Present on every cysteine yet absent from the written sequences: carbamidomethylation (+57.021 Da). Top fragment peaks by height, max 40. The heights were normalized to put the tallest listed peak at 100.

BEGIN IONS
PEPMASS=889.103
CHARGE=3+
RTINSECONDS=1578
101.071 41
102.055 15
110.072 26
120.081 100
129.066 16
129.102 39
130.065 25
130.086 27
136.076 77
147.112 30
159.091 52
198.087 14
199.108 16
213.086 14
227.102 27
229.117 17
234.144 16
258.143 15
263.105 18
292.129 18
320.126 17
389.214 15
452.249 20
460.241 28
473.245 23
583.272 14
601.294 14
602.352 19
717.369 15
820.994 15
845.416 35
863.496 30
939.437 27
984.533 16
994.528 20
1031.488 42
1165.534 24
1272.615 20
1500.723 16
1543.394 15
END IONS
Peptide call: Q(-nh3)TPVHGLEWIGAIDPETGGTAYNQK (prob. 35%); or other (prob. 65%)
Precursor neutral mass: 2664.287 Da
Annotated peaks: Q immonium 101.071, E immonium 102.055, H immonium 110.072, int GA 129.066, y1-H2O 129.102, y1-NH3 130.086, Y immonium 136.076, y1 147.112, W immonium 159.091, int TP 199.108, b2 213.086, int PE 227.102, int ID 229.117, y2-NH3 258.143, b3-H2O 292.129, y3 389.214, y11++ 583.272, b11++ 601.294, b8 845.416, y9 939.437, b9 1031.488, y11 1165.534, b12 1272.615, b14 1500.723

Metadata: Protease for the digest: trypsin. Instrument and fragmentation method: Q Exactive HF, HCD.